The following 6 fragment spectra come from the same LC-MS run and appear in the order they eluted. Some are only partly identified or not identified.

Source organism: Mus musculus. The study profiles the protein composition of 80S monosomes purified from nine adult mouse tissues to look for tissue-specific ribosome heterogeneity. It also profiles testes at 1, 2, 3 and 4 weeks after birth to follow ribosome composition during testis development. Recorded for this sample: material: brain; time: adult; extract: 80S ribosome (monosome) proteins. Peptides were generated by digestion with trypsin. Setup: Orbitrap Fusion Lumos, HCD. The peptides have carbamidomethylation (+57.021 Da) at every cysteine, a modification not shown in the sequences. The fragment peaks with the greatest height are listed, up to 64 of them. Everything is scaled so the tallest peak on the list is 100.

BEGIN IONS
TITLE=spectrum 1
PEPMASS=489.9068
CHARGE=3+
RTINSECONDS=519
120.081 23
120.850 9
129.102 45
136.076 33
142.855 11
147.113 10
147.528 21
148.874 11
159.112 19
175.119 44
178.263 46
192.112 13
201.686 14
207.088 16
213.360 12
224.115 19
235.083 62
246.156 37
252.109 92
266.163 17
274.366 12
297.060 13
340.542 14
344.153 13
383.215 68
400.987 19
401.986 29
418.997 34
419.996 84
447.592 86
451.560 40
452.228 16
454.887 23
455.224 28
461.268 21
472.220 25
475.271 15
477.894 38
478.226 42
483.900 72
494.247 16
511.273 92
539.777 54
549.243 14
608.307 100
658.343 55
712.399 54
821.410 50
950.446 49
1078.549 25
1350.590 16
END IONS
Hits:
1. NHHKEYFQHAR picked at isotope +1, probability 0.99
Modified residues: none
Monoisotopic mass: 1465.6963 Da
Backbone bonds with an ion: 10 of 10
Fragment annotation:
y1	175.119
y2	246.156
y3	383.215
y3 2+	192.112
y4	511.273
y5	658.343
y6	821.410
y7	950.446
y8	1078.549
y8 2+	539.777
y9 2+	608.307
y10 3+	451.560
b2	252.109
y4-NH3	494.247
b2-NH3	235.083
a2	224.115
parent-NH3 3+	483.900
internal HK	266.163
Imm-F	120.081
Imm-Y	136.076

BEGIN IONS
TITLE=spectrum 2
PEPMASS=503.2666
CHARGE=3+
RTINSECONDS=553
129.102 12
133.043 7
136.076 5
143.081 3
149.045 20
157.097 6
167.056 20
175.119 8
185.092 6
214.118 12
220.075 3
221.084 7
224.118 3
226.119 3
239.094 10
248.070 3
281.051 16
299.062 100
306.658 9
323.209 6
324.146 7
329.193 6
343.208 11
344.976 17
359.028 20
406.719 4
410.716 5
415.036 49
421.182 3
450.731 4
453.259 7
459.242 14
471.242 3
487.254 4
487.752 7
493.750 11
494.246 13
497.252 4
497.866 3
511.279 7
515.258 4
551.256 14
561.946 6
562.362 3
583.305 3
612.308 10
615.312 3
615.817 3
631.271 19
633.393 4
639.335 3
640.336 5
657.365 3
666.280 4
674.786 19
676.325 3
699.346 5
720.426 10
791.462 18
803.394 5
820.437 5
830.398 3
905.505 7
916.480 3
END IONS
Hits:
1. AAN[Deamidated]KTPPKSPGDPAR, probability 0.75
2. none of these, probability 0.25
Fragment annotation:
y1	175.119
y3	343.208
y5	515.258
y6	612.308
y6 2+	306.658
y7	699.346
y10 2+	511.279
b2	143.081
b5	487.254
b12 2+	583.305
y5-H2O	497.252
b4-NH3 2+	185.092

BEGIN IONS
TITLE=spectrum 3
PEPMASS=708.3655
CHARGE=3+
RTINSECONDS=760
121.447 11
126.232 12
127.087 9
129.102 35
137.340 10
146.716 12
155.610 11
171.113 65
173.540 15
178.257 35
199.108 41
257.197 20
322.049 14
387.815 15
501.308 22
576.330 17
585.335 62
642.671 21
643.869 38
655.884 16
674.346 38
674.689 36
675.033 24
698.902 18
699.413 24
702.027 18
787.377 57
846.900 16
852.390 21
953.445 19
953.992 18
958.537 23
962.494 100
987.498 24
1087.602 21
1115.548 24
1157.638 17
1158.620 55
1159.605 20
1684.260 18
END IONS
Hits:
1. TPPAANQASDPEEKGKPGSIK picked at isotope +1, probability 0.60
2. none of these, probability 0.40
Fragment annotation:
y5	501.308
y11 2+	585.335
y19 2+	962.494
b2	199.108
b10	953.445
y1-H2O	129.102
y11-H2O 2+	576.330
y19-NH3 2+	953.992
a2	171.113
parent-H2O 3+	702.027

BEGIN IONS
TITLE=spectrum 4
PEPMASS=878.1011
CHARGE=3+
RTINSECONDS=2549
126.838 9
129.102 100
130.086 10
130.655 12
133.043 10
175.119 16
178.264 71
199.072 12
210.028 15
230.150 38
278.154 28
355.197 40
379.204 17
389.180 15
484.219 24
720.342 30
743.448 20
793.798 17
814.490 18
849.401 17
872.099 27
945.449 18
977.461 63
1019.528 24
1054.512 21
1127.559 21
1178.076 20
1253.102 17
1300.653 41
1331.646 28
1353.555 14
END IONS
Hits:
1. KPYQLIAQDNEPEKPVADSETKM picked at isotope +1, probability 0.85
2. none of these, probability 0.15
Modified residues: none
Monoisotopic mass: 2630.2898 Da
Backbone bonds with an ion: 6 of 22
Fragment annotation:
y2	278.154
y3	379.204
y9	977.461
y12	1331.646
b6	743.448
b7	814.490
b11	1300.653
parent-NH3 3+	872.099
internal PEK	355.197
internal PYQ	389.180

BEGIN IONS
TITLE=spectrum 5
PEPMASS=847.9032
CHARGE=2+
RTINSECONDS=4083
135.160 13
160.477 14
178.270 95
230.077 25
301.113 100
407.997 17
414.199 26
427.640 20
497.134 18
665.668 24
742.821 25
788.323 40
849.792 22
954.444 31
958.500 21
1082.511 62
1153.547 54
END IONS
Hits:
1. [Carbamyl]-ADALQAGASQFESSAAK, probability 0.35
2. none of these, probability 0.65
Fragment annotation:
y9	954.444
y11	1082.511
y12	1153.547
b2	230.077
b3	301.113
b4	414.199

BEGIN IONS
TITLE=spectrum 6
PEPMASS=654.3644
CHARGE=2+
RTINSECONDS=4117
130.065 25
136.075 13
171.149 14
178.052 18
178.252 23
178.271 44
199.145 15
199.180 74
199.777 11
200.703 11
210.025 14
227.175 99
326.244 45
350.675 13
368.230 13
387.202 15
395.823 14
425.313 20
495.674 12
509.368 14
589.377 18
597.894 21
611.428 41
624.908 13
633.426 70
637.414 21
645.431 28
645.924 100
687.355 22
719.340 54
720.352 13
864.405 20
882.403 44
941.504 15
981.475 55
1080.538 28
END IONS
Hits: no reliable match